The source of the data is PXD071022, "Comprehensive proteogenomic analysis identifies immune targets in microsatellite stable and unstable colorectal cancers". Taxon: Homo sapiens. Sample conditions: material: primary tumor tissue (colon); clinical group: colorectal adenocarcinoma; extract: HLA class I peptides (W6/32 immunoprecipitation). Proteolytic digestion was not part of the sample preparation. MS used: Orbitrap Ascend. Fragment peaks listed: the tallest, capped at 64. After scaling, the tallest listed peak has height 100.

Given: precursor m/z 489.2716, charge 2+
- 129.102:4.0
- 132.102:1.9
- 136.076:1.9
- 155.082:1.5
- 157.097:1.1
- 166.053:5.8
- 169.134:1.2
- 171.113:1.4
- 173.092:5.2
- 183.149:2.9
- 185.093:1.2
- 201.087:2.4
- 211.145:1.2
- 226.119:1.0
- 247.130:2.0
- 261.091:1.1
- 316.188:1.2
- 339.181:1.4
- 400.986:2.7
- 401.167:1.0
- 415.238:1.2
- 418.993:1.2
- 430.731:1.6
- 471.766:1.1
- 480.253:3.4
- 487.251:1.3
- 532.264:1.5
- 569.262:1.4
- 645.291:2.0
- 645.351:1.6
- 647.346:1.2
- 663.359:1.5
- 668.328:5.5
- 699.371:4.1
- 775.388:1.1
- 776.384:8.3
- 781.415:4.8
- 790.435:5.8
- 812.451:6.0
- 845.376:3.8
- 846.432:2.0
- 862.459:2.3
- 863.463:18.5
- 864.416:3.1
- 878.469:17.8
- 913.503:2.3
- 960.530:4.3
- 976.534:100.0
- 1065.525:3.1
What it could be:
- VPIVKTSSM[Oxidation] (prob. 0.90)
Modifications: oxidation on M9; Elemental formula: C42H76N10O14S; Precursor error: +2.4 ppm; Intensity explained: 15%; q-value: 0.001; Order taken from the database: K5-S8
Marked peaks: {"y1+": 166.053, "y5+": 569.262, "y6+": 668.328, "y7+": 781.415, "y8+": 878.469, "y8-H2O++": 430.731, "a2+": 169.134}